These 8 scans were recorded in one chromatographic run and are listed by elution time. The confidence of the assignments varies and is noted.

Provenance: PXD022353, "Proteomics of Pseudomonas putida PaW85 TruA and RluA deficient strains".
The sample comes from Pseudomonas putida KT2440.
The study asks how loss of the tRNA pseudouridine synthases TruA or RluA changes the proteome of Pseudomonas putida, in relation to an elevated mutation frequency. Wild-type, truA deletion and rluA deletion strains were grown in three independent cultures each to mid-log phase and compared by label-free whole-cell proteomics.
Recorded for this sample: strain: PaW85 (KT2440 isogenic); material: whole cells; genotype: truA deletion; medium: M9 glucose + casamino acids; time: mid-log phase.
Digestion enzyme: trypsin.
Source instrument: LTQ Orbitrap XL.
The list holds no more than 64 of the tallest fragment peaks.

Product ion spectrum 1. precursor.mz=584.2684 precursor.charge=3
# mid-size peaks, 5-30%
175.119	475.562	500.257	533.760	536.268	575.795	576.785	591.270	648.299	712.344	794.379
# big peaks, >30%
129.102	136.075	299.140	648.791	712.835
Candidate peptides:
* YYKN(+0.98)DGTRHDTHSR: 98%
Mods: deamidation on N4
Mass error: +0.8 ppm
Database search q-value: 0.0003
Fragment ions:
- 175.119: y1
- 500.257: y4
- 533.760: y9++
- 591.270: y10++
- 648.791: y11++
- 712.835: y12++
- 475.562: y12+++
- 794.379: y13++
- 299.140: a2
- 136.075: Imm-Y

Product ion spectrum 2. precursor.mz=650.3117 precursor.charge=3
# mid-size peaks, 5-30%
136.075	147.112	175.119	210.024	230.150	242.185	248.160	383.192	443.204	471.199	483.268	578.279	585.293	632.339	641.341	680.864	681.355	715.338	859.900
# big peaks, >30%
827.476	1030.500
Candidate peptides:
* TKFMHC(+57.02)LPAFHNSETK isolated at M+1: 90%
Mods: carbamidomethylation on C6
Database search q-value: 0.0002
Fragment ions:
- 147.112: y1
- 248.160: y2
- 578.279: y5
- 715.338: y6
- 1030.500: y9
- 859.900: y14++
- 230.150: b2

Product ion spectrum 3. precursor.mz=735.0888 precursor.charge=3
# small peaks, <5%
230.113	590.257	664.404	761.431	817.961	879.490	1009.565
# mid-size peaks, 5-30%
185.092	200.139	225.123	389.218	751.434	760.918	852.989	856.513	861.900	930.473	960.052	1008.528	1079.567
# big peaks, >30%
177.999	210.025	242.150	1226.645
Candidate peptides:
* SPVTLALGHDIGGKPVITDLAK isolated at M+1: 60%
* something unlisted: 40%
Fragment ions:
- 856.513: y8
- 760.918: y15++
- 852.989: y17++
- 960.052: y19++
- 185.092: b2
- 200.139: y2-H2O
- 664.404: b7-H2O

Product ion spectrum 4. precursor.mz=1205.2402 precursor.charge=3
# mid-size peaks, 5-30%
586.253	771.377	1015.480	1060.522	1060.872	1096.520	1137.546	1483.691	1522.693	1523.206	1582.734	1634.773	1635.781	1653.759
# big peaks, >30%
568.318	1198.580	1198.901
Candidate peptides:
* AQDRDGKPFELEC(+57.02)EGLLAVC(+57.02)VQHEFDHLNGK isolated at M+2: 90%
Mods: carbamidomethylation on C13 and carbamidomethylation on C20
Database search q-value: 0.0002
Fragment ions:
- 568.318: y5
- 1096.520: y9
- 1483.691: y12
- 1582.734: y13
- 1653.759: y14
- 586.253: b5
- 771.377: b7
- 1015.480: b9
- 1522.693: b26++
- 1635.781: y14-H2O
- 1198.580: precursor-H2O+++
- 1198.901: precursor-NH3+++
- 1523.206: b26++ isotope

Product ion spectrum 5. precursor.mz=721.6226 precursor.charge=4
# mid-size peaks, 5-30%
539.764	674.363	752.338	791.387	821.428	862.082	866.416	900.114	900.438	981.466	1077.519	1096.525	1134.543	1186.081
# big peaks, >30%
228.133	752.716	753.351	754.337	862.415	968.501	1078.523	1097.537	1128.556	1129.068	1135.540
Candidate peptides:
* AIINVDPAHYAIYSQKEFFWNNIK isolated at M+2: 85%
* something unlisted: 15%
Mods: none
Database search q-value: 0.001
Fragment ions:
- 674.363: y5
- 821.428: y6
- 968.501: y7
- 1097.537: y8
- 1128.556: y18++
- 752.716: y18+++
- 1186.081: y19++
- 862.082: y21+++
- 1077.519: b10-NH3
- 862.415: y21+++ isotope
- 1078.523: b10-NH3 isotope

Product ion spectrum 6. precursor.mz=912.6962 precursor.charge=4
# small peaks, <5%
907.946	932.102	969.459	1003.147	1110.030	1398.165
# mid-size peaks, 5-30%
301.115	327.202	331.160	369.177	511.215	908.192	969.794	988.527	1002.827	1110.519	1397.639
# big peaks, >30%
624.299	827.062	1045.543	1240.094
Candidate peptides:
* QGDINIVLNAEPYSFGHNFFEAHGPSLC(+57.02)ATALR isolated at M+2: 55%
* something unlisted: 45%
Fragment ions:
- 988.527: y9
- 1045.543: y10
- 1110.030: y20++
- 1240.094: y22++
- 827.062: y22+++
- 969.459: y26+++
- 301.115: b3
- 511.215: b5-NH3
- 624.299: b6-NH3
- 907.946: precursor-NH3++++
- 327.202: internal NIV
- 908.192: precursor-NH3++++ isotope
- 969.794: y26+++ isotope

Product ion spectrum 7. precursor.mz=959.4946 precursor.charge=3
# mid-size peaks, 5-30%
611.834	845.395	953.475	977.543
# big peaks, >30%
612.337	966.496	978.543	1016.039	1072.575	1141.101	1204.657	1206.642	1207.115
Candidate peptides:
* YSNVMHIVSNVTGQLREGLTAMDALR isolated at M+1: 60%
* something unlisted: 40%
Fragment ions:
- 966.496: y18++
- 1016.039: y19++
- 1072.575: y20++
- 1141.101: y21++
- 1206.642: y22++
- 845.395: b7
- 953.475: precursor-NH3+++

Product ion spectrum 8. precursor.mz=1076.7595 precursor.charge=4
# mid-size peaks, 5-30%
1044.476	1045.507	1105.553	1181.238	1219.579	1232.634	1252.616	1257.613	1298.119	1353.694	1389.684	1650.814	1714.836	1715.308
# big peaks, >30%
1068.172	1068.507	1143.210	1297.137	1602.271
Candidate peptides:
* SFEGLN(+0.98)DLPQPTFESHALTEPNNFVEHFIDSSGVVSWR: 30%
* SFEGLNDLPQPTFESHALTEPNNFVEHFIDSSGVVSWR isolated at M+1: 10%
* SFEGLNDLPQ(+0.98)PTFESHALTEPNNFVEHFIDSSGVVSWR: 10%
* something unlisted: 50%
Fragment ions under the best match:
- 1105.553: y10
- 1252.616: y11
- 1389.684: y12
- 1045.507: y18++
- 1068.172: y28+++
- 1257.613: y33+++
- 1143.210: b30+++
- 1068.507: y28+++ isotope